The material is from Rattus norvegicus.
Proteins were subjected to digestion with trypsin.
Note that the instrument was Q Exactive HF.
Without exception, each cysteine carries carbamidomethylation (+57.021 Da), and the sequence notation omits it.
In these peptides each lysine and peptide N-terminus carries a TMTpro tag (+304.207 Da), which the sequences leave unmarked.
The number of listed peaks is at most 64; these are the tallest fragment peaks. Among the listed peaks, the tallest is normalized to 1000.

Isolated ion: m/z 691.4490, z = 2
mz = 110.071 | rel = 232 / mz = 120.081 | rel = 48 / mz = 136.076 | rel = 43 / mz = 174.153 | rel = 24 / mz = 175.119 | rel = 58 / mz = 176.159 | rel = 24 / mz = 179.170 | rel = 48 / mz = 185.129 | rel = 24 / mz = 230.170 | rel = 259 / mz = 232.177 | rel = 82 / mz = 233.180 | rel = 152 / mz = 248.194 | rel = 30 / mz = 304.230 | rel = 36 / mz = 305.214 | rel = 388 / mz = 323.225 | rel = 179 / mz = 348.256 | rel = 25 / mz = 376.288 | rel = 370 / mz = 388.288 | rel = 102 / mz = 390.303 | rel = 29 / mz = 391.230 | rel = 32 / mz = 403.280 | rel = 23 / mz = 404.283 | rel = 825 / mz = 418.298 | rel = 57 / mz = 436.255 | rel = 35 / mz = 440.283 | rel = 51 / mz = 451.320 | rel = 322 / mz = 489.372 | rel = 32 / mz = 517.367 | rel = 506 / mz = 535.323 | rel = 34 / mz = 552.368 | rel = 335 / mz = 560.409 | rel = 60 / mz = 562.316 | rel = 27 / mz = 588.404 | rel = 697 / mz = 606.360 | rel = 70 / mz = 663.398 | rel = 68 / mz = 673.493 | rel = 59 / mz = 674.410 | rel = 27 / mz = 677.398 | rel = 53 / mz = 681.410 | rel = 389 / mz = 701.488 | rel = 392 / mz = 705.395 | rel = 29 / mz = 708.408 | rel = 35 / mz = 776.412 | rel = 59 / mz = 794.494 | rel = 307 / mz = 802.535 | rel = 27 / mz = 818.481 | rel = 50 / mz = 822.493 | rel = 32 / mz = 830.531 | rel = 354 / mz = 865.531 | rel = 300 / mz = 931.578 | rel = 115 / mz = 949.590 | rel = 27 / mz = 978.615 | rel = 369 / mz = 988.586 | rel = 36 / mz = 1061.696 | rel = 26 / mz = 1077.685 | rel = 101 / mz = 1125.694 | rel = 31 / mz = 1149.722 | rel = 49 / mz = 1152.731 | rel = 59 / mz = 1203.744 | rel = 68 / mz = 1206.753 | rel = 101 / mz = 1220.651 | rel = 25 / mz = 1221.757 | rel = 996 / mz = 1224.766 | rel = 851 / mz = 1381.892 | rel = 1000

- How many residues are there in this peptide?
  7 residues in total.

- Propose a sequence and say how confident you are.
  1. VLAIETK - secure

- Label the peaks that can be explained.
  m/z 451.320: y(1)+
m/z 552.368: y(2)+
m/z 681.410: y(3)+
m/z 794.494: y(4)+
m/z 865.531: y(5)+
m/z 978.615: y(6)+
m/z 404.283: b(1)+
m/z 517.367: b(2)+
m/z 588.404: b(3)+
m/z 701.488: b(4)+
m/z 830.531: b(5)+
m/z 931.578: b(6)+
m/z 663.398: y(3)-H2O+
m/z 376.288: a(1)+
m/z 489.372: a(2)+
m/z 560.409: a(3)+
m/z 673.493: a(4)+
m/z 802.535: a(5)+
m/z 1381.892: parent+
m/z 185.129: internal-LA
m/z 305.214: cleaved tag

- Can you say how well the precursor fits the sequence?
  -0.2 ppm, based on a calculated m/z of 691.4491.

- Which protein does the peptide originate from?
  Gamma-tubulin complex component (Tubgcp2, A6HXD6), residues 589 to 595; the same sequence is also encoded elsewhere (other genes: 1).

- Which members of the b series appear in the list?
  b1, b2, b3, b4, b5 and b6.